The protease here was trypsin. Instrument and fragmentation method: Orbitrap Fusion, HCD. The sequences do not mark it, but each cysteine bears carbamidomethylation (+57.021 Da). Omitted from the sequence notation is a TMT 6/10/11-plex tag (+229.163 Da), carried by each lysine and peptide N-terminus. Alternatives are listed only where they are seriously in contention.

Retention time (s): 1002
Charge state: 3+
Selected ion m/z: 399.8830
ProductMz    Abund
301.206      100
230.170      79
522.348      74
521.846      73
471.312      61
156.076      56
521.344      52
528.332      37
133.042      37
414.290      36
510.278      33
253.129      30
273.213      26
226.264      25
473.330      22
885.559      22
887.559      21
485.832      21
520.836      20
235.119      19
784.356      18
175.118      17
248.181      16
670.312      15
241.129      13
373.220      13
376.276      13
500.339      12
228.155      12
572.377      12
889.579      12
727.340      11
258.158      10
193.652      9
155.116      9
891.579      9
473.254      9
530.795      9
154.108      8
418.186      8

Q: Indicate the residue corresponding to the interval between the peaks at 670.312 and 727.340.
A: The interval measures 57.028 and matches glycine (G), residue mass 57.021.

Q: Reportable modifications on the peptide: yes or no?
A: None to report.

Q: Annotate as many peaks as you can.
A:
  156.08 y1
  253.13 y2
  510.28 y4
  670.31 y5
  727.34 y6
  784.36 y7
  301.21 b1
  414.29 b2
  471.31 b3
  528.33 b4
  473.25 b7^2
  235.12 y2-18
  273.21 a1
  500.34 a4
  418.19 int CTR
  133.04 imm. C(cam)
  230.17 whole tag

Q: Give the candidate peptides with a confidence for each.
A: ALGGCTRPH, confident, 99%

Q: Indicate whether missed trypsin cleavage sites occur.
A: No.

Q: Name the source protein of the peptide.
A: tRNA (34-2'-O)-methyltransferase regulator WDR6 (WDR6, Q9NNW5), residues 684 to 692.

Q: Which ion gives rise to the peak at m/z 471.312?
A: At m/z 471.312: b3, corresponding to the first 3 residues (ALG), charge 1+.